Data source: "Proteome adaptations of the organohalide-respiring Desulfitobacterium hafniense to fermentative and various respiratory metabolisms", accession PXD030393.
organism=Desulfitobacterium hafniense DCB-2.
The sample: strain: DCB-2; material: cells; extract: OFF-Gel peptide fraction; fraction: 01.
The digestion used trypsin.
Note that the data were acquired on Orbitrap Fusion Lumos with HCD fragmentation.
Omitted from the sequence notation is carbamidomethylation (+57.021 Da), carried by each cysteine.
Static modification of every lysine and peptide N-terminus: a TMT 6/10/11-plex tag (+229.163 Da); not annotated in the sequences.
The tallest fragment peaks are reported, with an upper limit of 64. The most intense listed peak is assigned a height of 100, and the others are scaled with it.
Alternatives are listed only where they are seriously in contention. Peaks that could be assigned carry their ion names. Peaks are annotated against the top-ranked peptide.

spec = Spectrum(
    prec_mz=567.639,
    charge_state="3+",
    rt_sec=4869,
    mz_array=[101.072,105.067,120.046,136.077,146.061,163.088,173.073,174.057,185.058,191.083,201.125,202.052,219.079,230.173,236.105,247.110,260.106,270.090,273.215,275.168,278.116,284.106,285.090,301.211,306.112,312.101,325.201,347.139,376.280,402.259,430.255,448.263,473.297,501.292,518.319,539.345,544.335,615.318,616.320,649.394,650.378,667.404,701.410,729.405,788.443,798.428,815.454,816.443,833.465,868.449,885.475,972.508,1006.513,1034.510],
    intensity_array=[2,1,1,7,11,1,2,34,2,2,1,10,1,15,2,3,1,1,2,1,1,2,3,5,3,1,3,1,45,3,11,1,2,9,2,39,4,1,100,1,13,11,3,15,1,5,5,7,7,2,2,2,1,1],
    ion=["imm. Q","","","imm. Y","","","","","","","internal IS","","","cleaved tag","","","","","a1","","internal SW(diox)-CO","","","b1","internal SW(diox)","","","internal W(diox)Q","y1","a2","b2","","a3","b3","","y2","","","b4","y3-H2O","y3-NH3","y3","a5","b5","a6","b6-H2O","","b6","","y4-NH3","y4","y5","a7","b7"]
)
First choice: AEADISW(diox)QYK
Match probability: 0.90
Other contenders: none found
Modifications: dioxidation on W7; Elemental formula: C71[13C]8H119N15[15N]2O24; Explained intensity: 75%; Cleavages seen: 9 of 9; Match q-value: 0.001; Protein: Rhodanese domain protein (Dhaf_3866, B8FS94); Position in protein: 39-48; Protein's organism: Desulfitobacterium hafniense; Neutral mass: 1699.895 Da